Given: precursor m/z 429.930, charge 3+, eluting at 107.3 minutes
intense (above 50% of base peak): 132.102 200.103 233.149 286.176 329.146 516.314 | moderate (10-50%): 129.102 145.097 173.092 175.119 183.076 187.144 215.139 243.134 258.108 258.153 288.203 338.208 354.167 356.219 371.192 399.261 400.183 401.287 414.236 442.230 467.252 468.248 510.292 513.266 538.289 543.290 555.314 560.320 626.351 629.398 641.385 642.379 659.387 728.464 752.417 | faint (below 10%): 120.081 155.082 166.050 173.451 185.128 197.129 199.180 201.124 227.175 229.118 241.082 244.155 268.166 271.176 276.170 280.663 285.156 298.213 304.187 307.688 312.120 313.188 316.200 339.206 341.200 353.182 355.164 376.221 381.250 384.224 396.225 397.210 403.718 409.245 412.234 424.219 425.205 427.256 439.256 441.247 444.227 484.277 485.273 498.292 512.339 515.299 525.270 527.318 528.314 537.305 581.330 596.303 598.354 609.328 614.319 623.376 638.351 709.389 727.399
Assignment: FKGVQVLDLLR
P(correct): 50%
Alternative assignments: FKGVQVLDLIR, 50%
The I/L forms fit the peaks equally well.
Ions assigned under the best match:
* 120.081 = imm. F
* 175.119 = y1
* 271.176 = y2-NH3
* 276.170 = b2
* 280.663 = b5^2+
* 285.156 = int. GVQ
* 288.203 = y2
* 338.208 = y9^3+
* 384.224 = int. GVQV
* 401.287 = y3
* 498.292 = y9-NH3^2+
* 516.314 = y4
* 543.290 = b5-NH3
* 560.320 = b5
* 629.398 = y5
* 659.387 = b6
* 728.464 = y6
Further peaks fit a co-eluting peptide: AQEILATI (2+), giving y1 132.102, b2 200.103, y2 233.149, y3 304.187, b3 329.146, b4 442.230, b5 555.314, b6 626.351, b7 727.399

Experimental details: Anaerobic cultures treated 4 h with 50 µM urolithin M6 or DMSO; cells pelleted, PBS-washed, sonicated in Tris/NaCl lysis buffer with protease inhibitors; soluble proteins analysed by untargeted LC-MS/MS on an Orbitrap Fusion. Conditions of this sample: material: cell lysate; treatment: vehicle (DMSO); time: 4 h. Protein cleavage by trypsin. These spectra were measured on Orbitrap Fusion.